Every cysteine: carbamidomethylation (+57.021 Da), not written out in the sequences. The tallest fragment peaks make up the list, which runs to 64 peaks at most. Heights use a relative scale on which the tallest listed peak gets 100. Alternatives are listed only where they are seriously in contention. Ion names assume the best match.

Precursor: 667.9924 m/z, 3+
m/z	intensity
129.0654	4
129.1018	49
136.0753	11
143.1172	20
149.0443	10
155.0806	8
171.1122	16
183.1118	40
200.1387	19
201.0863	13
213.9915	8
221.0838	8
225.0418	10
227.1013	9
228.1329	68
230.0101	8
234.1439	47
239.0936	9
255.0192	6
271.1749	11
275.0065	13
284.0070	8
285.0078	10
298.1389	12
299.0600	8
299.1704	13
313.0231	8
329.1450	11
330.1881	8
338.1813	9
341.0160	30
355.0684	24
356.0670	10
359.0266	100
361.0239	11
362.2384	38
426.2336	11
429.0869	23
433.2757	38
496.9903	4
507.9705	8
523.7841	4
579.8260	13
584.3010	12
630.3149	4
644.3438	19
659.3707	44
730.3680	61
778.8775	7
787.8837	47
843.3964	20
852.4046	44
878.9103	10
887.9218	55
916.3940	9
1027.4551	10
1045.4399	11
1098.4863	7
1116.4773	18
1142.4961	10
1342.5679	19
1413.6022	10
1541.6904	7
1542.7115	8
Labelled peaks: y2 (234.1439) | y3 (362.2384) | y4 (433.2757) | y6 (659.3707) | y6^2 (330.1881) | y10^2 (579.8260) | y11^2 (644.3438) | y13^2 (730.3680) | y14^2 (787.8837) | y15^2 (852.4046) | y16^2 (887.9218) | b2 (129.0654) | b3 (228.1329) | b4 (299.1704) | y14-H2O^2 (778.8775) | y15-H2O^2 (843.3964) | y16-H2O^2 (878.9103) | a3 (200.1387) | a4 (271.1749) | int(AV-CO) (143.1172) | int(AV) (171.1122) | int(AE) (201.0863) | int(EP) (227.1013) | int(PEA) (298.1389) | int(PEAK) (426.2336)
Match: GAVAEDGDELRTEPEAKKS - 99%
Modified residues: none
Formula: C82H136N24O34
Monoisotopic mass: 2000.9651 Da
Explained intensity: 53%
Species: Homo sapiens
Order taken from the database: G1-A2, G7-D8, L10-E13, P14-E15, K18-S19

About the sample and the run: Species of origin: Homo sapiens. For these spectra the fragmentation method was HCD.